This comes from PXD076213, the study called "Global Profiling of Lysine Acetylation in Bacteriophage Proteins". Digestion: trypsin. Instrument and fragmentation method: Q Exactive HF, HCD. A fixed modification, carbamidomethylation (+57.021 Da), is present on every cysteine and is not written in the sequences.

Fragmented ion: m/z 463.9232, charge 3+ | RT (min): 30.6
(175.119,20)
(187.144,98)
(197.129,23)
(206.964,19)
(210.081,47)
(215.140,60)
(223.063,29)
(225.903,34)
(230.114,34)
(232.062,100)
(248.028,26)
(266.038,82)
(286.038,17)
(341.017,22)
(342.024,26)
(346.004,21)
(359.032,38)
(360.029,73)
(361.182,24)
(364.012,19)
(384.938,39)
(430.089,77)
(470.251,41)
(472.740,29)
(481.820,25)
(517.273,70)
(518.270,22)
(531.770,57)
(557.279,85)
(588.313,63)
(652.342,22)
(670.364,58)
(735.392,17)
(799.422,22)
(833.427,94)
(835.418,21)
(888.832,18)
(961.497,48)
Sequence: LTLTQYLSHGTR
Assignment confidence: firm
Modifications: none
Calculated monoisotopic mass: 1388.7412 Da
Explained intensity: 39%
Peak labels: [(187.144, "a2"), (833.427, "y7"), (557.279, "y5"), (588.313, "y10^2"), (215.140, "b2"), (670.364, "y6"), (531.770, "y9^2"), (470.251, "y4"), (230.114, "internal TQ"), (197.129, "b2-18"), (175.119, "y1")]